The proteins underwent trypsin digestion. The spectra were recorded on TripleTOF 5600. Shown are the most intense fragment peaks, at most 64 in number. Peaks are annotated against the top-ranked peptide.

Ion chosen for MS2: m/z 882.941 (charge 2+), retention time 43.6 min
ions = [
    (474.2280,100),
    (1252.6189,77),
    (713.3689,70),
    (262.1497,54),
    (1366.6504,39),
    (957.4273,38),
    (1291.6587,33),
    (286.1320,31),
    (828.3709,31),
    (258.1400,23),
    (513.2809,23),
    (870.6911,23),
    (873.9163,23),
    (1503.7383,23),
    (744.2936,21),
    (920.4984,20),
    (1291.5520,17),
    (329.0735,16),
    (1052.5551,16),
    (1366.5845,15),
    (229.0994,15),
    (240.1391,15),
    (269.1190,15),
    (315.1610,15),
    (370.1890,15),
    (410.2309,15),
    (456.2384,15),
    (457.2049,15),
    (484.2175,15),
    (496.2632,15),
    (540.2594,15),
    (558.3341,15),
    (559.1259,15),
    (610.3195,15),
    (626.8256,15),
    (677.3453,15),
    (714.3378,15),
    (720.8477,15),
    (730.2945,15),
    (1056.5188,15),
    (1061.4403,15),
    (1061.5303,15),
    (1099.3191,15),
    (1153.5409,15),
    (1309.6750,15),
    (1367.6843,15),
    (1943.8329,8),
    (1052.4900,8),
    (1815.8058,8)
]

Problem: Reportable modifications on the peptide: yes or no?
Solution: Yes, the peptide carries deamidation on N16.

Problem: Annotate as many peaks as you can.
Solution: 262.1497 = y2, 474.2280 = y4, 713.3689 = y7, 828.3709 = y8, 957.4273 = y9, 1252.6189 = y12, 1366.6504 = y14, 456.2384 = b5, 610.3195 = b7, 1291.6587 = b14, 1503.7383 = b16, 457.2049 = y4-NH3, 258.1400 = a3

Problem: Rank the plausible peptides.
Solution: LGDLGGPVVEDPAAPN[Deamidated]SR (near certain)

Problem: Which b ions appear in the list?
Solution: b5, b7, b14 and b16.

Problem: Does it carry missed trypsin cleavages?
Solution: No site was missed.

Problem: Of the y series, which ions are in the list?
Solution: y2, y4, y7, y8, y9, y12 and y14.

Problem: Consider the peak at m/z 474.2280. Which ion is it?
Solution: m/z 474.2280 is identified as y4, representing the last 4 residues (PNSR), charge 1+.